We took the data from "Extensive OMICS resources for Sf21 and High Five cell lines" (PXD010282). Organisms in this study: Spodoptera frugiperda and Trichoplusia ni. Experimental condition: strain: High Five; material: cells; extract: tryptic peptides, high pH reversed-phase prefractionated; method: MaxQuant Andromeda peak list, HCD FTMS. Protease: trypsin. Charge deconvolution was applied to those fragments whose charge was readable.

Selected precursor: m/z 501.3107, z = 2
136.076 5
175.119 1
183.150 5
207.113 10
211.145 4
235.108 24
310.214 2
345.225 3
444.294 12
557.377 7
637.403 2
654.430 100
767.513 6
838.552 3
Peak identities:
y1 +R 175.119
y3 +LG 345.225
y4 +V 444.294
y5 +I 557.377
y6 +P 654.430
y7 +I 767.513
y8 +A 838.552
b2 +YA 235.108
y6-NH3 637.403
a2 207.113
internal-IP-CO 183.150
internal-IP 211.145
internal-PIV 310.214
imm(Y) 136.076
Proposed peptides:
1. YAIPIVLGR 0.99
Modified residues: none
Formula: C48H80N12O11
Calculated mass: 1000.6070 Da
Precursor mass error: -0.1 ppm
Share of listed intensity explained: 100%
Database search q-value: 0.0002
Source protein: RNA helicase (LOC113492699, A0A7E5VCU1)
Location: 288-296
Organism: Trichoplusia ni
Order not shown by the fragments: L7-G8